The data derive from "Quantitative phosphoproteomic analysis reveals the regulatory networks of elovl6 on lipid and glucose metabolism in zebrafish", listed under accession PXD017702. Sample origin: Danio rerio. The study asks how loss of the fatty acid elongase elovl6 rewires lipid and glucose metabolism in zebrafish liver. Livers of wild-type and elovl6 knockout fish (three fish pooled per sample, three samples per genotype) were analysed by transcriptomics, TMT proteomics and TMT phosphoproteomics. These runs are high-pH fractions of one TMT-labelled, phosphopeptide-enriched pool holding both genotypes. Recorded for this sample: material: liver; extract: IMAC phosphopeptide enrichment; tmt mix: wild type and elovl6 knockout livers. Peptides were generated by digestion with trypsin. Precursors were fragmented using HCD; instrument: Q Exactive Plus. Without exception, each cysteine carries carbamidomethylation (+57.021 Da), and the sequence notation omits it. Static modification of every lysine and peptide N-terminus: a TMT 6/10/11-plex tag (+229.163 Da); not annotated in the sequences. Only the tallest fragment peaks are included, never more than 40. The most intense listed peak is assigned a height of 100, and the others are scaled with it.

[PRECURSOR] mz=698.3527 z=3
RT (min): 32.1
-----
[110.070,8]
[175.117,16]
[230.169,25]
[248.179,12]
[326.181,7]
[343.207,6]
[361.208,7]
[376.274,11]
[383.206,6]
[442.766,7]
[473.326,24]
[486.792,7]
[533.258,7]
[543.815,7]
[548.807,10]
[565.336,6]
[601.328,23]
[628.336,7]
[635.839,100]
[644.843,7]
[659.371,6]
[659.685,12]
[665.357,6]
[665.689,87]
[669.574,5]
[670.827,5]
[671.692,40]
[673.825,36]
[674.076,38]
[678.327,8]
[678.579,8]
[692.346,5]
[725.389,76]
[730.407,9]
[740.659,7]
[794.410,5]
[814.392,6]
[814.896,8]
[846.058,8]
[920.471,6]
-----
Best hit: MIANALSRDS[Phospho]PPSTPAR
Assignment confidence: confident, 99%
Other contenders: n/a
Elemental formula: C82[13C]4H147N25[15N]O30PS
Calculated mass: 2092.0339 Da
Precursor mass error: +1.1 ppm
Intensity explained: 57%
Backbone bonds with an ion: 9 of 16
Source protein: Si:ch211-160d20.3 (si:ch211-160d20.3, Q1JQ47)
Organism: Danio rerio
Order not fixed by the main ion series: I2-N4, L6-R8, P12-T14, P15-A16
Peaks accounted for: y1 (175.117) | intact tag (230.169) | y3-NH3 (326.181) | y3 (343.207) | b1 (361.208) | b8++ (543.815) | b9++ (601.328) | y6 (628.336) | b10-H3PO4++ (635.839) | b4 (659.371) | p-H3PO4+++ (665.689) | p-H2O+++ (692.346) | y7 (725.389) | b5 (730.407) | y8-H3PO4 (794.410)